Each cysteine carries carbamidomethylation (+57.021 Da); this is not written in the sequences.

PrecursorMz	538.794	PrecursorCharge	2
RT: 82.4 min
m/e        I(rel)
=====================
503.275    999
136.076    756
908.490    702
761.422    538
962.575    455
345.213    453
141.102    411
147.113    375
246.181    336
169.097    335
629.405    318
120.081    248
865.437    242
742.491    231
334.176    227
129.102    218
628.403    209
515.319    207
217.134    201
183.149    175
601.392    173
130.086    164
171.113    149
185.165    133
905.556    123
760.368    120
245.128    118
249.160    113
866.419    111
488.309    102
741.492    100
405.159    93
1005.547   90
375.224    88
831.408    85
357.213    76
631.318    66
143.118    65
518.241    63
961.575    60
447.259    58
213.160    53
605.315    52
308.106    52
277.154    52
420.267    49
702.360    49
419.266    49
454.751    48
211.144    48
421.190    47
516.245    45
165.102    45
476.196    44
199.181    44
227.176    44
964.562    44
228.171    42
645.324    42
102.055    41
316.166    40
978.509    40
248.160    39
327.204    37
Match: APFCLLEVK - very strong
Chemical formula: C50H81N11O13S; Monoisotopic mass: 1075.5736 Da; Share of listed intensity explained: 56%; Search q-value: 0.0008; Precursor neutral mass: 1075.573 Da
Identified fragments: 147.113 y1, 246.181 y2, 375.224 y3, 488.309 y4, 601.392 y5, 761.422 y6, 908.490 y7, 454.751 y7++, 1005.547 y8, 503.275 y8++, 169.097 b2, 316.166 b3, 476.196 b4, 702.360 b6, 831.408 b7, 129.102 y1-H2O, 130.086 y1-NH3, 228.171 y2-H2O, 357.213 y3-H2O, 141.102 a2, 199.181 int(LL-CO), 217.134 int(PF-CO), 227.176 int(LL), 245.128 int(PF), 308.106 int(FC), 405.159 int(PFC), 421.190 int(FCL), 516.245 int(CLLE), 518.241 int(PFCL), 760.368 int(PFCLLE), 102.055 imm(E), 120.081 imm(F)

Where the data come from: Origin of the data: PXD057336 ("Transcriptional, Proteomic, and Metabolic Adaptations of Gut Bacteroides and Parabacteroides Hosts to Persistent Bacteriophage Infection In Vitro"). The sample was digested using trypsin. Instrument and fragmentation method: Orbitrap Exploris 480, HCD.